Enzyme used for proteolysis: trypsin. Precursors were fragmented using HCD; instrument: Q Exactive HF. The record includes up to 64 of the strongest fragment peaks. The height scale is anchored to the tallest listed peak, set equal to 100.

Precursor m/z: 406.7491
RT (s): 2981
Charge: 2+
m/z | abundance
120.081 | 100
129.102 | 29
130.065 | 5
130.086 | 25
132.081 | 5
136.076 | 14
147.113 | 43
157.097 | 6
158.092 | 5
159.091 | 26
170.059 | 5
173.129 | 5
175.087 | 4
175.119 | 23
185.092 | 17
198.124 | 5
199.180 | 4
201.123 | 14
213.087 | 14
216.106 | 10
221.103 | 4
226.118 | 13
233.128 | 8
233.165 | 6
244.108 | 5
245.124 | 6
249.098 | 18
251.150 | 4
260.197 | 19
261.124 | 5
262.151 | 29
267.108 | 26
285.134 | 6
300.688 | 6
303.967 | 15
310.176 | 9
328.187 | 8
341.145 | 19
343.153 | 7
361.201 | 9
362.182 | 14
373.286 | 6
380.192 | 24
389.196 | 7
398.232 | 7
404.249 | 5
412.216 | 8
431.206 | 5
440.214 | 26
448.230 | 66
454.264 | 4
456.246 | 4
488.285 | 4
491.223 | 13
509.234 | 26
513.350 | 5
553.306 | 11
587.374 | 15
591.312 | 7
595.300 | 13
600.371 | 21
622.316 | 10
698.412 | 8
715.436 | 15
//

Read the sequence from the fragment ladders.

In neutral form, the 2+ precursor at m/z 406.7491 has a mass of 811.484 Da.

y ladder from the C-terminus, baseline water + proton = 19.018:
y1 147.113: +128.095 = K
y2 260.197: +113.084 = L/I
y ion 587.374: +327.177 = a stretch of undetermined residues
y ion 715.436: +128.062 = Q
Last y ion to whole peptide (MH+): 97.05 = P

b ladder, read from the N-terminal end, beginning with a proton (1.007):
b2 226.118: +225.111 = a gap consistent with P + Q
b3 341.145: +115.027 = D
b4 440.214: +99.069 = V
Whole peptide (MH+, less water) minus the last b ion: 354.27 = a stretch of undetermined residues

The complement of y 260.197 lies 113.09 from b 440.214: L/I

The matched peptide is PQDVILK, calculated mass 811.480 Da. The steps do not tell L from I, so the letters chosen there are not shown by the ladders.

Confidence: strong
Next best: PVQDLIK: very weak
Annotated peaks, taking the likeliest candidate:
* 147.113 = y1
* 129.102 = y1-H2O
* 440.214 = b4
* 130.086 = y1-NH3
* 341.145 = b3
* 260.197 = y2
* 715.436 = y6
* 587.374 = y5
* 226.118 = b2
* 698.412 = y6-NH3
* 328.187 = int DVI
* 412.216 = a4
* 398.232 = p-NH3^2+
* 198.124 = a2
* 456.246 = int QDVI